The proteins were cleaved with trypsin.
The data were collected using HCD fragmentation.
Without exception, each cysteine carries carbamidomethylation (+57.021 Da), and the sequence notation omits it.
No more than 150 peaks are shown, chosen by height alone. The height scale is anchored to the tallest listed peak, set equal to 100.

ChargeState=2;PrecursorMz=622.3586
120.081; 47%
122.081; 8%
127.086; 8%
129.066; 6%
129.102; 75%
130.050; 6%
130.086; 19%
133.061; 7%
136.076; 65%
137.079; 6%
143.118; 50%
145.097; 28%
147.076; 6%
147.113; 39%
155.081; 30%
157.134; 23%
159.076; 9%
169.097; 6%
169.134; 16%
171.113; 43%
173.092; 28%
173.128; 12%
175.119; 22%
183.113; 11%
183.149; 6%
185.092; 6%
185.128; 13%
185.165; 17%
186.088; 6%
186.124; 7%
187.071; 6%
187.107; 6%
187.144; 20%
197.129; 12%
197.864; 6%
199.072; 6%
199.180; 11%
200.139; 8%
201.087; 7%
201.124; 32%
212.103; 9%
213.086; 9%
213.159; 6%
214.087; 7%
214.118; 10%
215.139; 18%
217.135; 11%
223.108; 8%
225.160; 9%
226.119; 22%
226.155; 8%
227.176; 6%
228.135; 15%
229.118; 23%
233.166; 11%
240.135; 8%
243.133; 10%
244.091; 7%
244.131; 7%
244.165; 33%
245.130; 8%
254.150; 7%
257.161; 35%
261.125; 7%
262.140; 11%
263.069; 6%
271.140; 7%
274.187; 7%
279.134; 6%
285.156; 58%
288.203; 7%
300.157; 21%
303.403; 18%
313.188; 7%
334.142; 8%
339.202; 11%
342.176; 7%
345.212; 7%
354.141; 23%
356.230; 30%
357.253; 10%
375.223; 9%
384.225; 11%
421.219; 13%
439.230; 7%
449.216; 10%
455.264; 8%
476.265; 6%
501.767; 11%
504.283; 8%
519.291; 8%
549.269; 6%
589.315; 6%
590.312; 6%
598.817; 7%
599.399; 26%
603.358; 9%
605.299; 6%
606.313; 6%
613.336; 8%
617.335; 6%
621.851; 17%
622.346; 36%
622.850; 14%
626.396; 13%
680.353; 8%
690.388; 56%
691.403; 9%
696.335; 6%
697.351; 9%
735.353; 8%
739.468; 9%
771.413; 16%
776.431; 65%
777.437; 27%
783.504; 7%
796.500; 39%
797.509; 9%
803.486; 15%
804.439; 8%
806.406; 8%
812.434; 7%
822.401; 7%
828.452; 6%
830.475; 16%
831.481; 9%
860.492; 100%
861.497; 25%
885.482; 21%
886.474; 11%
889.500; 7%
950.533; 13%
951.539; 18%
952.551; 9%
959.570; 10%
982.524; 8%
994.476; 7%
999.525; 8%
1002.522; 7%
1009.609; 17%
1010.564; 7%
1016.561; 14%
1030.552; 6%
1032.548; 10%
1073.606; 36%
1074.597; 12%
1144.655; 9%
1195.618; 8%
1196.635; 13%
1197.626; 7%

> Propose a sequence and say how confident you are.
VAGGVGISVM[+15.9949]LPK - 99%

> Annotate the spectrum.
129.102 y1-H2O, 130.086 y1-NH3, 143.118 a2, 147.113 y1, 171.113 b2, 186.088 internal AGG, 200.139 a3, 214.118 internal GGV, 226.155 y2-H2O, 228.135 b3, 244.165 y2, 257.161 a4, 271.140 internal GGVG, 285.156 b4, 334.142 internal SVM[+15.9949], 356.230 a5, 357.253 y3, 384.225 b5, 504.283 y4, 603.358 y5, 690.388 y6, 739.468 y7-CH4SO, 796.500 y8-CH4SO, 797.509 y8-CH4SO M+1, 860.492 y8, 861.497 y8 M+1, 959.570 y9, 1009.609 y11-CH4SO, 1073.606 y11, 1144.655 y12

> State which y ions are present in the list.
y1, y2, y3, y4, y5, y6, y8, y9, y11 and y12.

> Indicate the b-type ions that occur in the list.
b2, b3, b4 and b5.